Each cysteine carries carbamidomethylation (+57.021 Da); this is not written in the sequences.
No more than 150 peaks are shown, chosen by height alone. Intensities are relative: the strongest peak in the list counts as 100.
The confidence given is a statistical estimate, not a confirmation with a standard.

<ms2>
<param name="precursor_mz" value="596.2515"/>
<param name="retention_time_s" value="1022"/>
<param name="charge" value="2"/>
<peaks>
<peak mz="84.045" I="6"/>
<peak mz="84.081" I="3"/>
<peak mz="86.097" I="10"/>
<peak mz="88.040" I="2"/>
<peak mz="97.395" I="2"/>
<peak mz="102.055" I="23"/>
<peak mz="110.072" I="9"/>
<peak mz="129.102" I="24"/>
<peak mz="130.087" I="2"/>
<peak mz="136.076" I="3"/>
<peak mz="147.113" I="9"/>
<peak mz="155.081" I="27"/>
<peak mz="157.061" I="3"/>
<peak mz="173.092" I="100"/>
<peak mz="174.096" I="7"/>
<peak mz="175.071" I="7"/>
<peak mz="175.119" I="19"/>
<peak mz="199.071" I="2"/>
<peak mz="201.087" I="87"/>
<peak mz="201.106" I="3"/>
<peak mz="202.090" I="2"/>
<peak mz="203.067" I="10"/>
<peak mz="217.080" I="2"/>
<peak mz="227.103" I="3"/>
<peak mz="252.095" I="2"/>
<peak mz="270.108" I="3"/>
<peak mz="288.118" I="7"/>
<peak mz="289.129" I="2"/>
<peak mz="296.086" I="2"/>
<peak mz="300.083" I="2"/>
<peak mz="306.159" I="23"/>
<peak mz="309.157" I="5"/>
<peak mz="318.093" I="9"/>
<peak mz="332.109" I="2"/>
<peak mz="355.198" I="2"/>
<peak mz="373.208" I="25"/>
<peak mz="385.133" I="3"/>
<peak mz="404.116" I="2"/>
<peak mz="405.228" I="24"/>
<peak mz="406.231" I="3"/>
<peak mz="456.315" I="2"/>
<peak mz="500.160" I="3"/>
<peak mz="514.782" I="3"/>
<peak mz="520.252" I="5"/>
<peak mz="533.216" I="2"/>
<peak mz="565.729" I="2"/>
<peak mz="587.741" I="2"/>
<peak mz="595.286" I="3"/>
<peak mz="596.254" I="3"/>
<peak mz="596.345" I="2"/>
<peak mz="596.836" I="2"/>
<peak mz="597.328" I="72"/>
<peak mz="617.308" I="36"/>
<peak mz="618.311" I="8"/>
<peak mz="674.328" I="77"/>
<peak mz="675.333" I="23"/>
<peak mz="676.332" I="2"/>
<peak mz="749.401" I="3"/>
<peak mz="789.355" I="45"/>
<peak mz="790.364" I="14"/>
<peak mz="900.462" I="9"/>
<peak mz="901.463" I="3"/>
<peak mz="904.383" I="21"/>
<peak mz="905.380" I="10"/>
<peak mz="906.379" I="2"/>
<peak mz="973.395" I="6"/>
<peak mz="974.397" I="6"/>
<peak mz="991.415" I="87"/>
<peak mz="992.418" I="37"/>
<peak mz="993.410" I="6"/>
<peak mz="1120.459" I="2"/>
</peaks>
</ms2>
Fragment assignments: {"175.119": "y1", "306.159": "y2", "405.228": "y3", "520.252": "y4", "617.308": "y5", "309.157": "y5++", "674.328": "y6", "789.355": "y7", "904.383": "y8", "991.415": "y9", "1120.459": "y10", "201.087": "b2", "288.118": "b3", "289.129": "y2-NH3", "973.395": "y9-H2O", "270.108": "b3-H2O", "385.133": "b4-H2O", "500.160": "b5-H2O", "173.092": "a2", "587.741": "p-NH3++", "596.254": "p++", "155.081": "internal GP", "175.071": "internal SD-CO", "199.071": "internal ES-H2O", "203.067": "internal SD", "217.080": "internal ES", "300.083": "internal SDD-H2O", "318.093": "internal SDD", "332.109": "internal ESD", "84.045": "imm. E-H2O", "88.040": "imm. D", "102.055": "imm. E", "174.096": "a2 iso1", "202.090": "b2 iso1", "406.231": "y3 iso1", "618.311": "y5 iso1", "675.333": "y6 iso1", "676.332": "y6 iso2", "790.364": "y7 iso1", "905.380": "y8 iso1", "906.379": "y8 iso2", "974.397": "y9-H2O iso1", "992.418": "y9 iso1"}
Leading candidate: AESDDGPDVMR
Confidence in the match: high
Mods: none
Precursor mass error: +0.9 ppm
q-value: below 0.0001
Protein: Protein transport protein SEC23 (NEZAVI_LOCUS3191, A0A9P0E633)
Species: Nezara viridula
Order not fixed by the main ion series: none

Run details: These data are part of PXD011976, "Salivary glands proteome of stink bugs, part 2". The sample derives from Nezara viridula. Recorded for this sample: material: salivary glands; sex and stage: mature female; extract: soluble protein extract, trypsin digest. The peptides come from proteins digested with trypsin. The measurements were made on Q Exactive Plus.